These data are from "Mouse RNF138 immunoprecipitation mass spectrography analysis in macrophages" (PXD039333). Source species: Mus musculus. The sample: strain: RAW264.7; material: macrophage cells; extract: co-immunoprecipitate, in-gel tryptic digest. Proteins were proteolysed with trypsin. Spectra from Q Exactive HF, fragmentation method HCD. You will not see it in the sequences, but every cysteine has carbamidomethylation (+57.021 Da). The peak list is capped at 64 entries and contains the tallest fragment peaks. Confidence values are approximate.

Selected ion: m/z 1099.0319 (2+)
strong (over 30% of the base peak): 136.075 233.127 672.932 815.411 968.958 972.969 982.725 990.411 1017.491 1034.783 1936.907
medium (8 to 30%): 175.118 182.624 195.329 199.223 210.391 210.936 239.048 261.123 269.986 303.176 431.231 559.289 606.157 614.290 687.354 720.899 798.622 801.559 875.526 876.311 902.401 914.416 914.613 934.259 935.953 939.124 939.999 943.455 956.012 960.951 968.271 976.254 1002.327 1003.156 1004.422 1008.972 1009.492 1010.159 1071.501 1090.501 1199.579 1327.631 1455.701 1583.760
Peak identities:
m/z 136.08: imm. Y
m/z 175.12: y1
m/z 233.13: a2
m/z 261.12: b2
m/z 303.18: y2
m/z 431.23: y3
m/z 559.29: y4
m/z 614.29: b5
m/z 687.35: y5
m/z 815.41: y6
m/z 943.46: y7
m/z 968.96: y15^2
m/z 1008.97: y16-NH3^2
m/z 1017.49: y16^2
m/z 1090.50: precursor-NH3^2
m/z 1199.58: y9
m/z 1327.63: y10
m/z 1455.70: y11
m/z 1583.76: y12
m/z 1936.91: y15
Potential peptides:
* YPPQQQQQQQQQQQQQR (0.99)
Modified residues: none
Formula: C90H141N33O32
Error: +3.3 ppm
Bond coverage: 13 of 16
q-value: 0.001
Order taken from the database: P3-Q5